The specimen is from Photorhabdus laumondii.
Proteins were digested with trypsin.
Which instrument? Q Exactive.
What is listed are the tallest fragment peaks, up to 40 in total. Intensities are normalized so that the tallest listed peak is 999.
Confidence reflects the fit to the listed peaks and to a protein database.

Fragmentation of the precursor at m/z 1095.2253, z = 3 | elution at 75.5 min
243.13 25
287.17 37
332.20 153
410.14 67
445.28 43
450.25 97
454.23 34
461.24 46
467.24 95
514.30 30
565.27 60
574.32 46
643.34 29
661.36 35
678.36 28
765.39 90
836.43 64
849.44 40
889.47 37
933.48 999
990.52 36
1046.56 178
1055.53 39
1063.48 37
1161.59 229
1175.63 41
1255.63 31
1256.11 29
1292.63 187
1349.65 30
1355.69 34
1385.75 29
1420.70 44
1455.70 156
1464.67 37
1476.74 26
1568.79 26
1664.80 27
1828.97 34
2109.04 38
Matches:
1) FAILESLDTGKPLNESLYMDLPASIDQFR: confident, 99%
Modified residues: none; Precursor error: +1.8 ppm; Backbone bonds with an ion: 19 of 28; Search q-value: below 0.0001
Marked peaks: 933.48 (y8), 1161.59 (y10), 1292.63 (y11), 1046.56 (y9), 1455.70 (y12), 332.20 (b3), 450.25 (y3), 467.24 (y8^2), 765.39 (y6), 410.14 (int(YMD)), 836.43 (y7), 565.27 (y4), 574.32 (b5), 445.28 (b4), 1175.63 (b11), 849.44 (b16-H2O^2), 2109.04 (y18), 889.47 (b8), 287.17 (int(TGK)), 990.52 (b9), 661.36 (b6), 454.23 (int(PLNE)), 1828.97 (b17), 1255.63 (y22^2), 643.34 (b6-H2O), 1256.11 (y22^2 isotope), 678.36 (y5), 1476.74 (y26^2), 1568.79 (y13), 243.13 (int(LE))